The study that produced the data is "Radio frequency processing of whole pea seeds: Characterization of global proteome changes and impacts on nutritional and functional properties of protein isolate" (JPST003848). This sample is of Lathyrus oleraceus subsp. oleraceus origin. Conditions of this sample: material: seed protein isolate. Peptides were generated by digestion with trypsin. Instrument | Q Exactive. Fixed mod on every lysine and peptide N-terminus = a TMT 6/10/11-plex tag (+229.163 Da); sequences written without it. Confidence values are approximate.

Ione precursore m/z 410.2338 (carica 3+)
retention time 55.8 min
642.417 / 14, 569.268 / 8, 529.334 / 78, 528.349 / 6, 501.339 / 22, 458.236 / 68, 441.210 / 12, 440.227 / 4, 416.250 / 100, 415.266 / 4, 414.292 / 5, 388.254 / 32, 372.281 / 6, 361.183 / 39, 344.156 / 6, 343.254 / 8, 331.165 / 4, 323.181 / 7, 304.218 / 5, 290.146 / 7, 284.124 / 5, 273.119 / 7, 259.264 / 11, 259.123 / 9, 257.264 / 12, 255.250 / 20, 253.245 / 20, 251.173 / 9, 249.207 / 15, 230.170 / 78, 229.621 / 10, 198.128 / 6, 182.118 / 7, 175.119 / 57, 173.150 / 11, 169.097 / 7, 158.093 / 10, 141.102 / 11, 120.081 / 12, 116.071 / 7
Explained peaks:
- int PA-CO, 141.102
- y1-NH3, 158.093
- int PA, 169.097
- y1, 175.119
- y4 2+, 229.621
- whole tag, 230.170
- y2-NH3, 273.119
- int PAD, 284.124
- y2, 290.146
- y3-NH3, 344.156
- y3, 361.183
- a1, 388.254
- b1, 416.250
- y4-H2O, 440.227
- y4-NH3, 441.210
- y4, 458.236
- a2, 501.339
- b2, 529.334
- y5-H2O, 569.268
- b3, 642.417
Sequence: WILEPADR
Probability correct: 0.99
Modified residues: only the fixed ones; Theoretical neutral mass: 1227.6815 Da; Error: -1.5 ppm; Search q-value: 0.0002